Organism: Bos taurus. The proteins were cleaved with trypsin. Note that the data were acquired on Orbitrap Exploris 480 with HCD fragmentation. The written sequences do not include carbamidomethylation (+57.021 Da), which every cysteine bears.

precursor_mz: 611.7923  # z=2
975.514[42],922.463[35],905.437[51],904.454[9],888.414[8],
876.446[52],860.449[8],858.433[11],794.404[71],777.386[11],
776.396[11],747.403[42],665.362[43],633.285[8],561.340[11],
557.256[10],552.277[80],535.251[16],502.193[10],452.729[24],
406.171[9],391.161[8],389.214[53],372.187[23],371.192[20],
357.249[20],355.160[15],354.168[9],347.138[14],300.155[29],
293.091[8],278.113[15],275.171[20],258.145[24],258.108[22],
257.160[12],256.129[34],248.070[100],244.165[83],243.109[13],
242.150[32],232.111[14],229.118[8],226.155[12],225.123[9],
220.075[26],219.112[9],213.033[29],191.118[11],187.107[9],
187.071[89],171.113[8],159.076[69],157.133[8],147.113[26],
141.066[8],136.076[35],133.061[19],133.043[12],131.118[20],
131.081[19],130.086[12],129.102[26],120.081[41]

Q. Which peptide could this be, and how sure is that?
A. SCVEGEGFLPK (confidence 99%)

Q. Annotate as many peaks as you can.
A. 120.081 immonium F | 129.102 y1-H2O | 130.086 y1-NH3 | 133.043 immonium C(cam) | 147.113 y1 | 220.075 a2 | 226.155 y2-H2O | 244.165 y2 | 248.070 b2 | 347.138 b3 | 357.249 y3 | 391.161 int(GEGF) | 561.340 y5 | 747.403 y7 | 858.433 y8-H2O | 876.446 y8 | 975.514 y9
Probable second peptide in the scan: DALQEIYNQK (2+, m/z 611.31): 187.071 b2 | 275.171 y2 | 300.155 b3 | 389.214 y3 | 552.277 y4 | 557.256 b5 | 665.362 y5 | 794.404 y6 | 922.463 y7